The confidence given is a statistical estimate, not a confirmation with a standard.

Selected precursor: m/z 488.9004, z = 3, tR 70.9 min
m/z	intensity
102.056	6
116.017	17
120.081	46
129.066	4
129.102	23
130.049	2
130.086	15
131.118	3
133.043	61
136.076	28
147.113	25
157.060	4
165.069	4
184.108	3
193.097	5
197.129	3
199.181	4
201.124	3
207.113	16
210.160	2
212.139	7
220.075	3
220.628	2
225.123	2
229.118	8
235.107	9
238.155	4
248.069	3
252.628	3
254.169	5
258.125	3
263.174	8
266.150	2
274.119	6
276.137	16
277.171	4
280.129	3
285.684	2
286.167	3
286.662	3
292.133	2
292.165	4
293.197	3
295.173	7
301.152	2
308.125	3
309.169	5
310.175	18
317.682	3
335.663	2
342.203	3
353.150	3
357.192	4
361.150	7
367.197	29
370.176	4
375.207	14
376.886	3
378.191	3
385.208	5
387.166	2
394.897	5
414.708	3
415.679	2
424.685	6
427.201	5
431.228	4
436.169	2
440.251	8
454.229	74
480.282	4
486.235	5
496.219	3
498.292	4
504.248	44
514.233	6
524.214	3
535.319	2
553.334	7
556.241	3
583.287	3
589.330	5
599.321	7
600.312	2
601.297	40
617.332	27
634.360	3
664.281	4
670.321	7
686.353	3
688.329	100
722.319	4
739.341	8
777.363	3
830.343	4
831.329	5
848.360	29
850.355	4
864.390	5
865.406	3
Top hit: M[+15.9949]KVELC[+57.0215]SFSGYK (99%)
Modifications: oxidation on M1 and carbamidomethylation on C6
Molecular formula: C64H101N15O20S2
Theoretical neutral mass: 1463.6789 Da
Mass error: +0.3 ppm
Cleavages seen: 10 of 11
Organism: Homo sapiens
What each peak is: 102.056 E immonium, 120.081 F immonium, 129.102 y1-H2O, 130.086 y1-NH3, 133.043 C(cam) immonium, 136.076 Y immonium, 147.113 y1, 201.124 internal-VE-CO, 207.113 internal-SF-CO, 212.139 b2-CH4SO, 220.075 internal-C[+57.0215]S-CO, 229.118 internal-VE, 235.107 internal-SF, 248.069 internal-C[+57.0215]S, 252.628 b4^2+, 258.125 b2-H2O, 276.137 b2, 292.165 y2-H2O, 301.152 y5^2+, 308.125 internal-SGY, 309.169 b5^2+, 310.175 y2, 335.663 y6-H2O^2+, 342.203 internal-VEL, 357.192 b3-H2O, 367.197 y3, 375.207 b3, 415.679 y7-H2O^2+, 424.685 y7^2+, 440.251 b4-CH4SO, 454.229 y4, 486.235 b4-H2O, 504.248 b4, 553.334 b5-CH4SO, 583.287 y5-H2O, 599.321 b5-H2O, 601.297 y5, 617.332 b5, 670.321 y6-H2O, 688.329 y6, 777.363 b6, 830.343 y7-H2O, 831.329 y7-NH3, 848.360 y7, 864.390 b7

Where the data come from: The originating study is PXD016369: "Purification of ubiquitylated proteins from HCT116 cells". The sample was taken from Homo sapiens. Digestion was done with trypsin. Recorded on Q Exactive.